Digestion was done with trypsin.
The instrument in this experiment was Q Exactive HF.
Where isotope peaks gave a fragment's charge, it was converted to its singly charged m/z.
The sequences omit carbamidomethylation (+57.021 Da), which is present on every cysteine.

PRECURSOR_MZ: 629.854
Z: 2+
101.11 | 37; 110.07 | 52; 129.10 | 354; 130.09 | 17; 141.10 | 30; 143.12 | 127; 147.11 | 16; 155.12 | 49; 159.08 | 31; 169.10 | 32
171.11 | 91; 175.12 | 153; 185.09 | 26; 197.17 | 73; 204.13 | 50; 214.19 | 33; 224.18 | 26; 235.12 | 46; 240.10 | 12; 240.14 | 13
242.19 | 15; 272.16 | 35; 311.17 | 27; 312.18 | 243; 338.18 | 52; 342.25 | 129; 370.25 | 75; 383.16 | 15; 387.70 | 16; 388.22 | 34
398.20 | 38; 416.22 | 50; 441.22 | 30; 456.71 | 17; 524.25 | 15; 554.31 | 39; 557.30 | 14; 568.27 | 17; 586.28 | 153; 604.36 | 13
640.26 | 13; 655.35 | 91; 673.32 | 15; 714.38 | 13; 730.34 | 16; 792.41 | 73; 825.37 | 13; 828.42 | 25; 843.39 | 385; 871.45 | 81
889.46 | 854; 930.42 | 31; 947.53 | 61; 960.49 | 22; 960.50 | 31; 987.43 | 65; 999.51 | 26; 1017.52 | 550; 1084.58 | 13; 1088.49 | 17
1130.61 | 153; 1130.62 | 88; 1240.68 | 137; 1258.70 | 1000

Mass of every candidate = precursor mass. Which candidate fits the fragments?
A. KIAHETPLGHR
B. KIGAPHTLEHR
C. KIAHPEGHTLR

Answer: B, KIGAPHTLEHR. b and y ions matched: 7 for A, 14 for B and 5 for C.

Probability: 0.99
Peak labels: 101.11 (a1), 110.07 (immonium H), 141.10 (internal AP-CO), 143.12 (internal IG-CO), 169.10 (internal AP), 171.11 (internal IG), 175.12 (y1), 214.19 (a2), 224.18 (b2-H2O), 235.12 (internal PH), 242.19 (b2), 312.18 (y2), 342.25 (a4), 370.25 (b4), 387.70 (y6-H2O++), 441.22 (y3), 554.31 (y4), 604.36 (b6), 655.35 (y5), 792.41 (y6), 871.45 (y7-H2O), 889.46 (y7), 947.53 (b9), 960.50 (y8), 999.51 (y9-H2O), 1017.52 (y9), 1130.61 (y10), 1258.70 (precursor)